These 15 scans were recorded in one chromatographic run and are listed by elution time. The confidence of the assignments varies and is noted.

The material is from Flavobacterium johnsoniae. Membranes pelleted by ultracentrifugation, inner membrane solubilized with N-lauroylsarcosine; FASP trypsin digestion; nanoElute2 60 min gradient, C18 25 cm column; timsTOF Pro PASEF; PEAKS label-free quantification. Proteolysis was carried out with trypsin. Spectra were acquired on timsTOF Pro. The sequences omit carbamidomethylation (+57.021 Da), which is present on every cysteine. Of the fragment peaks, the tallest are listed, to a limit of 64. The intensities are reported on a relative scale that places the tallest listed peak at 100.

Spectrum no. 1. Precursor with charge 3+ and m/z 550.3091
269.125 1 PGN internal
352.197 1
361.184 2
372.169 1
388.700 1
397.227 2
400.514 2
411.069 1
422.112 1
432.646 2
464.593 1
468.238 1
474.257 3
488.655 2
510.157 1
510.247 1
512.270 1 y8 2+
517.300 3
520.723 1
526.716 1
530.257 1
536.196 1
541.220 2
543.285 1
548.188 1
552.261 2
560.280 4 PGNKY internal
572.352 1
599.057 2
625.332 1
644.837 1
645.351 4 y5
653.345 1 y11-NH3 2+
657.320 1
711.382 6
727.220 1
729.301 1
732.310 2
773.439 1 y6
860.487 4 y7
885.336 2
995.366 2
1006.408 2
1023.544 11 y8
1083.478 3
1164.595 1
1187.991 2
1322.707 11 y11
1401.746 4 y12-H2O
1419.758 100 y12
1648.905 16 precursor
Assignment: TKPGNKYSKEELVR
Posterior probability: 0.90
Alternative assignments: nothing close
Error: +6.7 ppm
Residues whose order the peaks leave open: T1-K2, G4-K6, E10-R14

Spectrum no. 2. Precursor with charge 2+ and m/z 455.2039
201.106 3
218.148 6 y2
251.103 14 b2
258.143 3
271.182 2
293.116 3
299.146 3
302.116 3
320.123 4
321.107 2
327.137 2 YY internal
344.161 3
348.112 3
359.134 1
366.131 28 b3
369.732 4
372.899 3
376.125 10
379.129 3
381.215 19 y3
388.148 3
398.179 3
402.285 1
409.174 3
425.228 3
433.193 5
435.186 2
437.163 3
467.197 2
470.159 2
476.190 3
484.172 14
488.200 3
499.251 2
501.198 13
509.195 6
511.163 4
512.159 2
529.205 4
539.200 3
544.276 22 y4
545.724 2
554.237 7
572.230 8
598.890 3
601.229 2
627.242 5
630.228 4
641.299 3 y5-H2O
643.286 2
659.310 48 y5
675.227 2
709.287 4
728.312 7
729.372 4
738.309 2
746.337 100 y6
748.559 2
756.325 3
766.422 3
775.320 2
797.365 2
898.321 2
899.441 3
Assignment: YSDYYAK
Posterior probability: 0.99
Alternative assignments: nothing close
Error: +1.8 ppm
Protein: Phage shock protein C (PspC) family protein (SAMN05444388_103178, A0A1M5KR65)
Protein's organism: Flavobacterium johnsoniae
Residues whose order the peaks leave open: A6-K7

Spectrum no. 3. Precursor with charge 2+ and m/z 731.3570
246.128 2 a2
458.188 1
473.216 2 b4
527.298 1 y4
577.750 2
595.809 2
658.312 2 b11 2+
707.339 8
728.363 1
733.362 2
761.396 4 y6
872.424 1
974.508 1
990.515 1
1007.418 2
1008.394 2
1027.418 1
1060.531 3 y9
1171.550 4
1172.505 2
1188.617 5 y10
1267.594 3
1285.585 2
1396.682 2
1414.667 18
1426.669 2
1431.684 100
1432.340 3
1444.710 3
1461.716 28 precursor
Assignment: CIQALDYAHKDK
Posterior probability: 0.90
Alternative assignments: nothing close
Error: -6.0 ppm
Residues whose order the peaks leave open: C1-I2, L5-D6, Y7-A8, H9-D11

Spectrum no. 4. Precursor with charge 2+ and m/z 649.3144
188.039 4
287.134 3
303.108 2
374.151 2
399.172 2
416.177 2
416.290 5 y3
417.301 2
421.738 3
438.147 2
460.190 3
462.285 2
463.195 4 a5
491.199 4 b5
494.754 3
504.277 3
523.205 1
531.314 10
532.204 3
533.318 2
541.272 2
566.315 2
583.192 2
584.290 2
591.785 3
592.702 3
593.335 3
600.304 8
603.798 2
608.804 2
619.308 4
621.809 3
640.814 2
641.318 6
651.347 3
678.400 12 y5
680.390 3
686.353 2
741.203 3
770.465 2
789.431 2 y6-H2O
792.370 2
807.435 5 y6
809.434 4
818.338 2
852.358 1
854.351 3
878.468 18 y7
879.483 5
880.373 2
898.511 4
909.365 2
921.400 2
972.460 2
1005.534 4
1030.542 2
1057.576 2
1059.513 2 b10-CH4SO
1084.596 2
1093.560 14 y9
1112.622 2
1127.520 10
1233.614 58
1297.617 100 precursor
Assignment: GM(ox)SQAEFDKLR
Posterior probability: 0.99
Alternative assignments: nothing close
Error: +0.8 ppm
Protein: Polysaccharide export protein (Fjoh_0353, A5FN31)
Protein's organism: Flavobacterium johnsoniae
Residues whose order the peaks leave open: G1-M2, S3-Q4, F7-D8, K9-R11

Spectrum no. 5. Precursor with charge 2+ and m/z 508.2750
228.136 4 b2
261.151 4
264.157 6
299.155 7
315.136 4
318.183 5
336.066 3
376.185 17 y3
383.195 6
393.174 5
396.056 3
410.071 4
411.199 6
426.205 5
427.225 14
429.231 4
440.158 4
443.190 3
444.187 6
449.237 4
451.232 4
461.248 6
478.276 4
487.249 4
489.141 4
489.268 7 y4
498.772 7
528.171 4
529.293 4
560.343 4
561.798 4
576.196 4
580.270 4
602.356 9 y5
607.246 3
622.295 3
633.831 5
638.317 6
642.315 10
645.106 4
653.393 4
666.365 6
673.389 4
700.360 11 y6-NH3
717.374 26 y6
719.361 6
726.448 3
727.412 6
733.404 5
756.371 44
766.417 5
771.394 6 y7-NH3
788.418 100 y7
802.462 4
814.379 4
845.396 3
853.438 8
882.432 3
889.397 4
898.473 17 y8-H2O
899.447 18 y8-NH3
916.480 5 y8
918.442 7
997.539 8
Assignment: VQADLIDNK
Posterior probability: 0.99
Alternative assignments: nothing close
Error: +0.9 ppm
Protein: TonB-dependent transporter Oar-like beta-barrel domain-containing protein (Fjoh_3920, A5FCY5)
Protein's organism: Flavobacterium johnsoniae
Residues whose order the peaks leave open: D7-K9

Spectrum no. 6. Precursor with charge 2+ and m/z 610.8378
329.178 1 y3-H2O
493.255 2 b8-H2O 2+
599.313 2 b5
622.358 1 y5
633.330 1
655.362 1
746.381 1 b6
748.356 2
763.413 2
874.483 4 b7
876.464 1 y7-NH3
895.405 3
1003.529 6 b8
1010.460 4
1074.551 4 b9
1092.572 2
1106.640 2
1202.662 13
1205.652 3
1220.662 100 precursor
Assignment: DVLRDFKEAK
Posterior probability: 0.90
Alternative assignments: nothing close
Error: +4.1 ppm
Protein: RagB/SusD domain protein (Fjoh_0404, A5FMX2)
Protein's organism: Flavobacterium johnsoniae
Residues whose order the peaks leave open: D1-D5

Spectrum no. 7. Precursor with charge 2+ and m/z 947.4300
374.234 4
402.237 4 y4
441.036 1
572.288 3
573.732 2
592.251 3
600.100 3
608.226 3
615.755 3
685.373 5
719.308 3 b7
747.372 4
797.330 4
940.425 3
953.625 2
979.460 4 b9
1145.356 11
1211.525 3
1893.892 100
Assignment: CGGHLGHIFDDGPEPTGK
Posterior probability: 0.60
Alternative assignments: nothing close

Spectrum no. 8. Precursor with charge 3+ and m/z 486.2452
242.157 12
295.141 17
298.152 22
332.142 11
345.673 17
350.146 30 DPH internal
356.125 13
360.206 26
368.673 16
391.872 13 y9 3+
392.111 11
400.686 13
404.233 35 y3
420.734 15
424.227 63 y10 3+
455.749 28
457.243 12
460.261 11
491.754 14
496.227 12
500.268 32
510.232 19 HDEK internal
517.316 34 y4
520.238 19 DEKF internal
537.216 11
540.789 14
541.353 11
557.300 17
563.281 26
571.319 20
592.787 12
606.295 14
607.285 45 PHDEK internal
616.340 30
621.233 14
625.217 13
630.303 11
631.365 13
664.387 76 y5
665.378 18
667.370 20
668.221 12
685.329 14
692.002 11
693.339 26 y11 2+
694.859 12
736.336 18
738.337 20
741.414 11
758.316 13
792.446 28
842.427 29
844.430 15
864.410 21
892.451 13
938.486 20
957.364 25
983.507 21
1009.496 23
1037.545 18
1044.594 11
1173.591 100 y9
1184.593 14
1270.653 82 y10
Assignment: ADPHDEKFIAWK
Posterior probability: 0.99
Alternative assignments: nothing close
Error: -0.6 ppm
Protein: GTP pyrophosphokinase (SAMN05444388_10639, A0A1M5PTW2)
Protein's organism: Flavobacterium johnsoniae
Residues whose order the peaks leave open: H4-K7, A10-K12

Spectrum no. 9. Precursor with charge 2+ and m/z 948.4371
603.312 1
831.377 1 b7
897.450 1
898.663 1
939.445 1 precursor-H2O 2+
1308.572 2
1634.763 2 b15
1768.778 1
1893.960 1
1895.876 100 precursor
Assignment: HNLEHAEGPMGFSNLDK
Posterior probability: 0.60
Alternative assignments: nothing close

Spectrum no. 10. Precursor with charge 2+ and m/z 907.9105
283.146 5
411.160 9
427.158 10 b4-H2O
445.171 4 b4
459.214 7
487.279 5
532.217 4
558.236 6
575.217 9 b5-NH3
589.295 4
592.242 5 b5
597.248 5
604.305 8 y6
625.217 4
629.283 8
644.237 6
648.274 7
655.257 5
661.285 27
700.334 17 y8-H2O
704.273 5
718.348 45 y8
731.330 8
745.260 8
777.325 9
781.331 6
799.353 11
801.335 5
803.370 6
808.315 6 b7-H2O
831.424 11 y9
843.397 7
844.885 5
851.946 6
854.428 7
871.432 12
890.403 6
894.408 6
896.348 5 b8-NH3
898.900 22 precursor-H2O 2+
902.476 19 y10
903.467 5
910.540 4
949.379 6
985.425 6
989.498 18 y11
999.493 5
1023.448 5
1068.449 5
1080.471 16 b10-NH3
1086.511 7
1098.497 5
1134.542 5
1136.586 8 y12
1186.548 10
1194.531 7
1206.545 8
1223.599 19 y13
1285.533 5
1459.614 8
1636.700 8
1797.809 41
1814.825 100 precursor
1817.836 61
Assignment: NNDTFSFSALGGGNGQTK
Posterior probability: 0.90
Alternative assignments: nothing close
Error: -9.2 ppm
Protein: TonB-linked outer membrane protein, SusC/RagA family (SAMN05444388_11719, A0A1M5VEM4)
Protein's organism: Flavobacterium johnsoniae
Residues whose order the peaks leave open: N1-T4, G13-K18

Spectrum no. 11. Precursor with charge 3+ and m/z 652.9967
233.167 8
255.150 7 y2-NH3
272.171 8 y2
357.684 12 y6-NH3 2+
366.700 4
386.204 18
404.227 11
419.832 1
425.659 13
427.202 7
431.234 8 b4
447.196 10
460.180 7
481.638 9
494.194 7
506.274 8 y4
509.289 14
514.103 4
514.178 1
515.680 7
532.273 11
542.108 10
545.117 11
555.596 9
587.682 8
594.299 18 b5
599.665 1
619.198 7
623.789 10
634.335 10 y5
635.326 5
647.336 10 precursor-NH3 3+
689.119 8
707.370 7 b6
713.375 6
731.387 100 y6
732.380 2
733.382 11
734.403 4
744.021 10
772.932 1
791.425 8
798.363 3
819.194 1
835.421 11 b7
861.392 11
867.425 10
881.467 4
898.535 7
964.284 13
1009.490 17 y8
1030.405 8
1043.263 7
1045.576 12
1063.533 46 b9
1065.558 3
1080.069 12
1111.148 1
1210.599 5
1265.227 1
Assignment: APVYYLQLDYPQAYPR
Posterior probability: 0.99
Alternative assignments: nothing close
Error: -5.0 ppm
Protein: SusC-like TonB-dependent receptor (Fjoh_2008, A5FIC5)
Protein's organism: Flavobacterium johnsoniae
Residues whose order the peaks leave open: A1-Y4, A13-Y14, P15-R16

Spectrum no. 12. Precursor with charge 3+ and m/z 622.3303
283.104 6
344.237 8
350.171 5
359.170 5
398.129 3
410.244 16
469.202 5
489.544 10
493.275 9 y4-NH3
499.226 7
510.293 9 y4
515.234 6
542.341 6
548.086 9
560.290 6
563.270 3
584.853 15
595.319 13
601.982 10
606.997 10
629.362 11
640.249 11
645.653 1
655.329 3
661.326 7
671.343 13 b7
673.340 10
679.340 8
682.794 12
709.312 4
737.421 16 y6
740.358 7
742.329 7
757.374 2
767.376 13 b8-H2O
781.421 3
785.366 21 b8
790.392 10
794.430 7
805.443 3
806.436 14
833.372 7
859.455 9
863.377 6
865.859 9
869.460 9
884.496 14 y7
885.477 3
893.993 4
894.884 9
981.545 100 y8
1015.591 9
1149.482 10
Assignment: VSAIDNANVPFINSLYK
Posterior probability: 0.90
Alternative assignments: nothing close
Error: -2.1 ppm
Protein: 2,3-bisphosphoglycerate-independent phosphoglycerate mutase (gpmI, A5FJ26)
Protein's organism: Flavobacterium johnsoniae
Residues whose order the peaks leave open: V1-A7, I12-N13, S14-K17

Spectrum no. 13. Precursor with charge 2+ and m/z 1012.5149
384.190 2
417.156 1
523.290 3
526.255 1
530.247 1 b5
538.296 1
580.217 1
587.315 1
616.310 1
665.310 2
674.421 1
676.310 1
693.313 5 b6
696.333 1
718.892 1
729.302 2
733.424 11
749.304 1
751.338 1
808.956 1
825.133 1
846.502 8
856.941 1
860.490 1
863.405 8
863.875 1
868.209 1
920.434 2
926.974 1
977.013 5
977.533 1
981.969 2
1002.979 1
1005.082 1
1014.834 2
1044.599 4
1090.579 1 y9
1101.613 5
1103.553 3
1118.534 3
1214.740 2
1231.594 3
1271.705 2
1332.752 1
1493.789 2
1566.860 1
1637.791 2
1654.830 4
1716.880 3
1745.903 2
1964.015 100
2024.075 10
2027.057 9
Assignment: SGQEKYQITVFGEEPRR
Posterior probability: 0.60
Alternative assignments: nothing close

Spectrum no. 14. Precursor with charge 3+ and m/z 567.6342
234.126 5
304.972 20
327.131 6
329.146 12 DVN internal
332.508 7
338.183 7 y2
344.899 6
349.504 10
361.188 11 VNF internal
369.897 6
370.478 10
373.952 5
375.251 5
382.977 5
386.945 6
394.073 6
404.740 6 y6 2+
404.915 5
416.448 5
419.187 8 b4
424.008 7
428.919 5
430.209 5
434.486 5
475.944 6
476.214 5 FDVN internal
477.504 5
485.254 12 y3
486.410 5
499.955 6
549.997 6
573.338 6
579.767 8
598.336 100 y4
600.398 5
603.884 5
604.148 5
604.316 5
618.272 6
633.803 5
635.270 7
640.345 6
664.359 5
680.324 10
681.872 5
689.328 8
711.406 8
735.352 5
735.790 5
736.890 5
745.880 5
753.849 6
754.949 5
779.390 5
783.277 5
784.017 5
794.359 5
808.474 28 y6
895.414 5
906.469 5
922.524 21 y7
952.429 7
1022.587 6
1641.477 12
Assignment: GFDVNFVNPIIFYR
Posterior probability: 0.99
Alternative assignments: nothing close
Error: +5.0 ppm
Residues whose order the peaks leave open: G1-V4, N5-V7, P9-I10, Y13-R14

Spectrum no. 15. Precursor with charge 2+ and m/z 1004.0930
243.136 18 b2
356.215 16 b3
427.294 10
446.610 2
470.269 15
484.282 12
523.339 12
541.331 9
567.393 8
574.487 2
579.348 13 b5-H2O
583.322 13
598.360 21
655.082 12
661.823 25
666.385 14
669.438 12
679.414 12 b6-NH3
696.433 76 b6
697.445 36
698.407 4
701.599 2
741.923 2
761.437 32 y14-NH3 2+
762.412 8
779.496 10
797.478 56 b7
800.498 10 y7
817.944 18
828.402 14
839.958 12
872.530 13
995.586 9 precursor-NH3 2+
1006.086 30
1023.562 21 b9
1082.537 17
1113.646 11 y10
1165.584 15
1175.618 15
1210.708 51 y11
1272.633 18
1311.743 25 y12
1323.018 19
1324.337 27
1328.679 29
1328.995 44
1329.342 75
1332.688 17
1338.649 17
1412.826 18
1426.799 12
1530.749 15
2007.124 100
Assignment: ELLLQVTPEIAANELLLK
Posterior probability: 0.45
Alternative assignments: ELLLQVTPEIAANEILLK (0.45)
The I/L forms fit the peaks equally well.